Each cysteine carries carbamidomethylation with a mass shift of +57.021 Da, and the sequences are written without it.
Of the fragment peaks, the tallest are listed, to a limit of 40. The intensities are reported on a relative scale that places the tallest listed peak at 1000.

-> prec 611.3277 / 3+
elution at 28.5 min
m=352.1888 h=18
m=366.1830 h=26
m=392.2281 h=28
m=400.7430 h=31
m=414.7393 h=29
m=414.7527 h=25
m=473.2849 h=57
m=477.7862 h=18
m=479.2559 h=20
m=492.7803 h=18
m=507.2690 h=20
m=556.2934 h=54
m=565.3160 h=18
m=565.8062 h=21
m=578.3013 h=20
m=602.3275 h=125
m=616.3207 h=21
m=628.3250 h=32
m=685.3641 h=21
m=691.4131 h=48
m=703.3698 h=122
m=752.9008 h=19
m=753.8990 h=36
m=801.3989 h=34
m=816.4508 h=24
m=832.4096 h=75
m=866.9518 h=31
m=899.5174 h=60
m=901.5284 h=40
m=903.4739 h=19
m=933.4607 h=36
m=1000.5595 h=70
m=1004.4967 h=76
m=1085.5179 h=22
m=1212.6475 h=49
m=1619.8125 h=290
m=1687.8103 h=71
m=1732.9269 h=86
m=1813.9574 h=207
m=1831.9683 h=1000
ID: VIDHLLHATETEAVQR
Assignment confidence: almost certain
Mods: none; Formula: C79H130N24O26; Monoisotopic mass: 1830.9588 Da; Error: +1.3 ppm; Backbone bonds with an ion: 10 of 15; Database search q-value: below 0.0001; Source protein: GntR-family transcriptional regulator (CCNA_02904, A0A0H3CAZ4); Position in protein: 216-231
Interpreted peaks: 352.1888 = y_6²⁺, 414.7393 = b_7²⁺, 473.2849 = y_4, 556.2934 = b_10-H2O²⁺, 578.3013 = y_15³⁺, 602.3275 = y_5, 685.3641 = y_6-H2O, 691.4131 = b_6, 703.3698 = y_6, 752.9008 = y_13²⁺, 801.3989 = y_14-H2O²⁺, 832.4096 = y_7, 866.9518 = y_15²⁺, 899.5174 = b_8, 933.4607 = y_8, 1000.5595 = b_9, 1004.4967 = y_9, 1212.6475 = b_11-H2O, 1619.8125 = y_14, 1732.9269 = y_15, 1831.9683 = parent

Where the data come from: Sample origin: Caulobacter vibrioides NA1000. Recorded for this sample: strain: NA1000; material: whole cells. The peptides result from digestion with trypsin. MS used: timsTOF Pro.